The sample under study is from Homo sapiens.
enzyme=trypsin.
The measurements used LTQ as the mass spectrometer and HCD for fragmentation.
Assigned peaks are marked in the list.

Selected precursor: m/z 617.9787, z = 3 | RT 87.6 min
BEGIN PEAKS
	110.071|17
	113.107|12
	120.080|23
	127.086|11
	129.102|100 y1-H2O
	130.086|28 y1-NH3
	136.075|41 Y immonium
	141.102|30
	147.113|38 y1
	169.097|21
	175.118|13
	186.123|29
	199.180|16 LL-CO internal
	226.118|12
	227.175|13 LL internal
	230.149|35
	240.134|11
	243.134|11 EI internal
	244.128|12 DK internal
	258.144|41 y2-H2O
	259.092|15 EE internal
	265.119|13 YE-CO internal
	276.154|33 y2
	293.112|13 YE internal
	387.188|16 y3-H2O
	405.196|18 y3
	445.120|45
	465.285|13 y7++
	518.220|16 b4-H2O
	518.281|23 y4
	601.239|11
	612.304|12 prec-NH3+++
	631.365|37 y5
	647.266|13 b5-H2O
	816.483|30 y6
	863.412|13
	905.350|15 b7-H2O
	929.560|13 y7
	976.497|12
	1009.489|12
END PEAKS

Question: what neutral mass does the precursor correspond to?
The neutral mass is 1850.914 Da, from (m/z − 1.00728) × 3.

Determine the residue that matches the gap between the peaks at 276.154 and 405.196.
The gap is 129.042, which matches glutamate (E), residue mass 129.043.

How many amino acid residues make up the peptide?
It contains 14 residues.

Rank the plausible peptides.
EDKYEEEIK[Carbamidomethyl]LLEEK - probable, 90%

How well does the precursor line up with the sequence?
Calc. m/z 617.9789, error -0.4 ppm.

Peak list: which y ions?
y1, y2, y3, y4, y5, y6 and y7.

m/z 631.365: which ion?
m/z 631.365 is assigned as y5, that is, the last 5 residues (LLEEK), charge 1+.